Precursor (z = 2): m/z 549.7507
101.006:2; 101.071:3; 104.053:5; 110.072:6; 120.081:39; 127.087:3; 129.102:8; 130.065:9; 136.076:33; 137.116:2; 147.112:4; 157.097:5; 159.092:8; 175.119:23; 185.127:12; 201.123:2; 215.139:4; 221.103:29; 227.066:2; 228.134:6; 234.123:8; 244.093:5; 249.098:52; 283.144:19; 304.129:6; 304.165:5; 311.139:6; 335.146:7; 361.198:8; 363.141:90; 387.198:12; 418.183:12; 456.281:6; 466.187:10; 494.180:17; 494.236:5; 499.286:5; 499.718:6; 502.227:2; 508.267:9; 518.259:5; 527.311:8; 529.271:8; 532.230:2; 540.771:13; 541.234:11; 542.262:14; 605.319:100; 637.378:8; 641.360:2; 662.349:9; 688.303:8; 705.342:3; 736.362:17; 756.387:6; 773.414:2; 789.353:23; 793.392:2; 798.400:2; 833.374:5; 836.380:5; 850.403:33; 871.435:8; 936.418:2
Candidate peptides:
  [-17.0265]-QHNMPFWR (confidence 99%)
Chemical formula: C51H67N15O11S
Calculated monoisotopic mass: 1097.4865 Da
Intensity explained: 60%
Source protein: Protein phosphatase EYA3 (EYA3, Q99504)
Neutral mass: 1097.487 Da
Fragment ions:
101.006:2 [?]; 101.071:3 [Q immonium]; 104.053:5 [M immonium]; 110.072:6 [H immonium]; 120.081:39 [F immonium]; 127.087:3 [?]; 129.102:8 [?]; 130.065:9 [?]; 136.076:33 [?]; 137.116:2 [?]; 147.112:4 [?]; 157.097:5 [?]; 159.092:8 [W immonium]; 175.119:23 [y1]; 185.127:12 [?]; 201.123:2 [?]; 215.139:4 [?]; 221.103:29 [a2]; 227.066:2 [?]; 228.134:6 [?]; 234.123:8 [?]; 244.093:5 [?]; 249.098:52 [b2]; 283.144:19 [?]; 304.129:6 [?]; 304.165:5 [?]; 311.139:6 [?]; 335.146:7 [a3]; 361.198:8 [y2]; 363.141:90 [b3]; 387.198:12 [?]; 418.183:12 [?]; 456.281:6 [?]; 466.187:10 [a4]; 494.180:17 [b4]; 494.236:5 [y7++]; 499.286:5 [?]; 499.718:6 [?]; 502.227:2 [?]; 508.267:9 [y3]; 518.259:5 [?]; 527.311:8 [?]; 529.271:8 [?]; 532.230:2 [?]; 540.771:13 [?]; 541.234:11 [prec-NH3++]; 542.262:14 [?]; 605.319:100 [y4]; 637.378:8 [?]; 641.360:2 [?]; 662.349:9 [?]; 688.303:8 [?]; 705.342:3 [?]; 736.362:17 [y5]; 756.387:6 [?]; 773.414:2 [?]; 789.353:23 [?]; 793.392:2 [?]; 798.400:2 [?]; 833.374:5 [y6-NH3]; 836.380:5 [?]; 850.403:33 [y6]; 871.435:8 [?]; 936.418:2 [?]

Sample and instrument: The sample derives from Homo sapiens. Experimental condition: material: cells; strain: 143B.TK- and its rho0 derivative (mixed); method: SILAC labelling, Q Exactive; silac mix: rho0 cells versus parental 143B.TK- cells. Proteins were proteolysed with trypsin. The data were collected using HCD fragmentation.